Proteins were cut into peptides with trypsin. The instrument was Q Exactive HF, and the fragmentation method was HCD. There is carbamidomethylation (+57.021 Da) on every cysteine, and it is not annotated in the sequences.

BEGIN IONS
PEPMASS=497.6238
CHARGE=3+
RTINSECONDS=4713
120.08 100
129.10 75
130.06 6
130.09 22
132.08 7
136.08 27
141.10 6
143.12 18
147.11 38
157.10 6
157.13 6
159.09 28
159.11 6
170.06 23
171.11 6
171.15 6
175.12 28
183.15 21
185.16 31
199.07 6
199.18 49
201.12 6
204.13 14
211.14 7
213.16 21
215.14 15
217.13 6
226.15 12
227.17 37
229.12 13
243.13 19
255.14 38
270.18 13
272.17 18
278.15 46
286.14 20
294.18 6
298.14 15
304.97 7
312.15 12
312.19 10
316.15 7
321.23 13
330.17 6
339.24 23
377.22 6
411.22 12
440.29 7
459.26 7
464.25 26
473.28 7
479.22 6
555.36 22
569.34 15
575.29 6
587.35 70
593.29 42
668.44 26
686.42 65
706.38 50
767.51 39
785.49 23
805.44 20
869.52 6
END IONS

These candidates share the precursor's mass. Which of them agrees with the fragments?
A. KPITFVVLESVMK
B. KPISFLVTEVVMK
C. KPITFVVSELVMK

A - KPITFVVLESVMK.

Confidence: 99%
Matched peaks: imm(F) 120.08; y1-H2O 129.10; y1-NH3 130.09; y1 147.11; internal-PI-CO 183.15; internal-VL-CO 185.16; internal-PI 211.14; internal-VL 213.16; internal-IT 215.14; b2 226.15; internal-LE 243.13; y2 278.15; b5 2+ 294.18; internal-ESV-H2O 298.14; internal-PIT 312.19; internal-ESV 316.15; b3-H2O 321.23; b3 339.24; y3 377.22; b4 440.29; internal-PITF 459.26; y4 464.25; b5-H2O 569.34; y5-H2O 575.29; b5 587.35; y5 593.29; b6 686.42; y6 706.38; b7 785.49; y7 805.44